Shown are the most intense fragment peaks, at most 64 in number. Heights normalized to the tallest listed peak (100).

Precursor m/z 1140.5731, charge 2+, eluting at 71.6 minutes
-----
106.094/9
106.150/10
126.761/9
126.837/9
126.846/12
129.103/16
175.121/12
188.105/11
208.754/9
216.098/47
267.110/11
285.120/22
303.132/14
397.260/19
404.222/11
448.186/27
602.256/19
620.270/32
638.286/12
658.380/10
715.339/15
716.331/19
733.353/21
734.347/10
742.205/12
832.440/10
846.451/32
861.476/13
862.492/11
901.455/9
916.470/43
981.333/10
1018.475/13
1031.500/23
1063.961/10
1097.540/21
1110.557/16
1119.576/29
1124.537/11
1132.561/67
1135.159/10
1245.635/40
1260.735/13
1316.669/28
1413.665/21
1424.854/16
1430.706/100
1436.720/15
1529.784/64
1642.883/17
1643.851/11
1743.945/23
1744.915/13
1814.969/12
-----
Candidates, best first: {"NTSYATLVNALTDSGNFNHLK": "confident"}
Elemental formula: C99H154N28O34; Precursor error: +5.9 ppm; Bonds covered: 14 of 20; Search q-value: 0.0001; Species: Saccharomyces cerevisiae; Residues whose order the peaks leave open: N1-T2, S14-N16, F17-N18, H19-K21
Annotation: 129.103 -> y1-H2O, 188.105 -> a2, 216.098 -> b2, 285.120 -> b3-H2O, 303.132 -> b3, 397.260 -> y3, 448.186 -> b4-H2O, 620.270 -> b6-H2O, 638.286 -> b6, 658.380 -> y5, 733.353 -> b7-H2O, 734.347 -> b7-NH3, 832.440 -> b8-H2O, 916.470 -> y8, 1018.475 -> b10-NH3, 1031.500 -> y9, 1132.561 -> y10, 1245.635 -> y11, 1316.669 -> y12, 1413.665 -> y13-NH3, 1430.706 -> y13, 1529.784 -> y14, 1642.883 -> y15, 1743.945 -> y16, 1814.969 -> y17

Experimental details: Material from Saccharomyces cerevisiae was analysed. The sample: material: mitochondria; genotype: fmp40 deletion; method: Orbitrap Exploris 480, DDA positive mode. The proteins had been digested by trypsin. The fragments were produced by HCD.